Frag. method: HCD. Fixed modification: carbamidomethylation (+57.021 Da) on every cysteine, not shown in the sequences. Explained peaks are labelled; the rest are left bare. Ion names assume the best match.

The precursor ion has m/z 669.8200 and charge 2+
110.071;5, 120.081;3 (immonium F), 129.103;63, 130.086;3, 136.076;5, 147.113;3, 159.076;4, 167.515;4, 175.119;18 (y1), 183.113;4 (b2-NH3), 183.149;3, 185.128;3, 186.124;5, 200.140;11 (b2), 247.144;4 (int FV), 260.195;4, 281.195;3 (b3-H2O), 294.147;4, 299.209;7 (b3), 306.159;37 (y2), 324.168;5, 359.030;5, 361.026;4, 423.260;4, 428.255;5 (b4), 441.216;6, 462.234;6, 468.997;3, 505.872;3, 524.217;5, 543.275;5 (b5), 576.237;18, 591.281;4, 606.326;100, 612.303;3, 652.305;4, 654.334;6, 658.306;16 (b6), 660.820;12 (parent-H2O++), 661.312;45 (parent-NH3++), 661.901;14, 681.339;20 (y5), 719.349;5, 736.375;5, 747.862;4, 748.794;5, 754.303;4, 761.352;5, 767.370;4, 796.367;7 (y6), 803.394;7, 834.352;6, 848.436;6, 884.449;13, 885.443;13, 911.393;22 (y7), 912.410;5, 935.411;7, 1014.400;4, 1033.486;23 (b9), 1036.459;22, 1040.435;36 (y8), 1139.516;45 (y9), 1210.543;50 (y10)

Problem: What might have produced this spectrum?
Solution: KAVEDDFVEMR
Reliability: 0.99

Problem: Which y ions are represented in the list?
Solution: y1, y2, y5, y6, y7, y8, y9 and y10.

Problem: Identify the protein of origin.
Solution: Mini-chromosome maintenance complex-binding protein (MCMBP, Q9BTE3), residues 571 to 581.

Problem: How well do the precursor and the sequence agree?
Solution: With a calculated m/z of 669.8216, the error comes to -2.3 ppm.